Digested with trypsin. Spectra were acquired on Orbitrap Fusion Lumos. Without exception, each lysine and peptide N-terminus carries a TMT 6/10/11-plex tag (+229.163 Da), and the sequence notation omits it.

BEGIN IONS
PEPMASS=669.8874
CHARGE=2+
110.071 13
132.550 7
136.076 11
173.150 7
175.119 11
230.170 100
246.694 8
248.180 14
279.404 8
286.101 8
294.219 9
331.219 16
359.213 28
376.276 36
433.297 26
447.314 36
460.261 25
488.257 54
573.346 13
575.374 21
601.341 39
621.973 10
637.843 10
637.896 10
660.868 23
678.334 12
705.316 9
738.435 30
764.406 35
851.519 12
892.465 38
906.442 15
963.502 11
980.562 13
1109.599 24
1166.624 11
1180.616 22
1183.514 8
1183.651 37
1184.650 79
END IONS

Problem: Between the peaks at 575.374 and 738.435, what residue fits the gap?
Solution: The interval measures 163.061 and matches tyrosine (Y), residue mass 163.063.

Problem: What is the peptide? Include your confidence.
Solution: EELYQAK
Confidence: 0.99

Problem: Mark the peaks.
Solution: 230.170 -> tag ion, 488.257 -> b2, 601.341 -> b3, 892.465 -> b5, 447.314 -> y2, 376.276 -> y1, 764.406 -> b4, 738.435 -> y4, 359.213 -> b1, 460.261 -> a2, 575.374 -> y3, 331.219 -> a1, 573.346 -> a3, 980.562 -> y6, 851.519 -> y5, 136.076 -> imm Y, 963.502 -> b6

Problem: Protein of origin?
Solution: Rho guanine nucleotide exchange factor 38 (ARHGEF38, A0A8I3SB18), residues 584 to 590; the same sequence is also encoded elsewhere (other genes: 1).

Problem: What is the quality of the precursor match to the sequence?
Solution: Theoretical m/z = 669.8871, thus error = +0.4 ppm.

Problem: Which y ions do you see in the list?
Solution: y1, y2, y3, y4, y5 and y6.